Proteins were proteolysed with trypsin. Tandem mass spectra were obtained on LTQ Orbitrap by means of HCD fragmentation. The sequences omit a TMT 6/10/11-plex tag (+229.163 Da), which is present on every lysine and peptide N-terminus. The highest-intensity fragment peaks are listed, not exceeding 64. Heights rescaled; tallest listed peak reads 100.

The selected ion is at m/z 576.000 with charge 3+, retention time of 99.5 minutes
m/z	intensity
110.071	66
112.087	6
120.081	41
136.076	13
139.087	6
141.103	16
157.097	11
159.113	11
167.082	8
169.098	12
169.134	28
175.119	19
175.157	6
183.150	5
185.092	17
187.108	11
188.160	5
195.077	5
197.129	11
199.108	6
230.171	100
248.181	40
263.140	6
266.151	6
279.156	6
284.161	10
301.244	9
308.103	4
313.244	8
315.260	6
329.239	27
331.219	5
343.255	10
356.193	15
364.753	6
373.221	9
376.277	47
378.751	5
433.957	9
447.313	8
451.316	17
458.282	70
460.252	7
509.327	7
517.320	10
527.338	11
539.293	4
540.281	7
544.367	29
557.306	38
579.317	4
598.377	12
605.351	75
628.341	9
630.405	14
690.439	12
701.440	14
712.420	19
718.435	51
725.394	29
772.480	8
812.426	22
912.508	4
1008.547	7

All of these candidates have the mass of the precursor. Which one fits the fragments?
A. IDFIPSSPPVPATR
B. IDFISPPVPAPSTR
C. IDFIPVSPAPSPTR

It's C: IDFIPVSPAPSPTR.

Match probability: 90%
Annotated peaks: {"175.119": "y1", "373.221": "y3", "460.252": "y4", "557.306": "y5", "279.156": "y5^2", "628.341": "y6", "725.394": "y7", "812.426": "y8", "1008.547": "y10", "343.255": "b1", "458.282": "b2", "605.351": "b3", "718.435": "b4", "356.193": "y3-NH3", "539.293": "y5-H2O", "540.281": "y5-NH3", "315.260": "a1", "690.439": "a4", "266.151": "internal PAP", "284.161": "internal PVS", "112.087": "imm. R-NH3", "120.081": "imm. F", "230.171": "intact tag"}